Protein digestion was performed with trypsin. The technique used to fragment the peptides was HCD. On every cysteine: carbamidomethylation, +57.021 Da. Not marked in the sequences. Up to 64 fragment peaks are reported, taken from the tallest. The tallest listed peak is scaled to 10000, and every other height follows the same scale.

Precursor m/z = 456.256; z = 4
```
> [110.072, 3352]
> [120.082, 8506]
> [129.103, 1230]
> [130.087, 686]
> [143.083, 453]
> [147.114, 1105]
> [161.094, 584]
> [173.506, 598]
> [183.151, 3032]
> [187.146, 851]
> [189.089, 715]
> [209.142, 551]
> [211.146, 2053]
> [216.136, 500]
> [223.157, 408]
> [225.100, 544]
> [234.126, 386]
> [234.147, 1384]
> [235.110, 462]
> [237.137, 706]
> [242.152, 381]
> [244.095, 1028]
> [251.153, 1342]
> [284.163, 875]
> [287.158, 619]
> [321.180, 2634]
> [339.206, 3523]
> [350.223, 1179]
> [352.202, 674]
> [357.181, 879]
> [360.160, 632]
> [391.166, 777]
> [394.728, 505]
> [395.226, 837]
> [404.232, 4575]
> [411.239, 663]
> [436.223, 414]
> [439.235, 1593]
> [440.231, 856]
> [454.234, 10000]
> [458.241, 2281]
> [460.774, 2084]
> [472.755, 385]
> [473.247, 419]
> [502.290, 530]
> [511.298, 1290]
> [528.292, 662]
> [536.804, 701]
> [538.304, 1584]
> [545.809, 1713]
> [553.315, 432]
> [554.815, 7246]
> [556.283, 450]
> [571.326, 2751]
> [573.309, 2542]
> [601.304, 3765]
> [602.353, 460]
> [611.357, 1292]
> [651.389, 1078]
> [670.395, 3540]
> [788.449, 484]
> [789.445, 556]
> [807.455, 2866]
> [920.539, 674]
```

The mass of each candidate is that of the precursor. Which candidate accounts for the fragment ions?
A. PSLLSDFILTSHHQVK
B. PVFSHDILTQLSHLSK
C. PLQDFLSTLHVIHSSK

The answer is C.

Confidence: 99%
What each peak is: 454.234 b4; 120.082 Imm-F; 554.815 y10++; 404.232 y7++; 601.304 b5; 670.395 y6; 339.206 b3; 110.072 Imm-H; 183.151 a2; 807.455 y7; 571.326 y5; 321.180 y3; 573.309 a5; 458.241 y4; 460.774 y8++; 211.146 b2; 545.809 y10-H2O++; 439.235 internal STLH; 234.147 y2; 251.153 internal LH; 611.357 y11++; 511.298 y9++; 129.103 y1-H2O; 350.223 internal LHV; 147.114 y1; 244.095 internal QD; 357.181 internal LQD; 440.231 y4-H2O; 395.226 y7-H2O++; 391.166 internal QDF; 189.089 internal ST; 237.137 internal HV; 130.087 y1-NH3; 352.202 internal TLH; 920.539 y8; 161.094 y3++; 789.445 y7-H2O; 209.142 internal HV-CO; 225.100 internal HS; 502.290 y9-H2O++; 216.136 y2-H2O; 602.353 y11-H2O++; 553.315 y5-H2O; 436.223 b4-H2O; 223.157 internal LH-CO; 242.152 internal LQ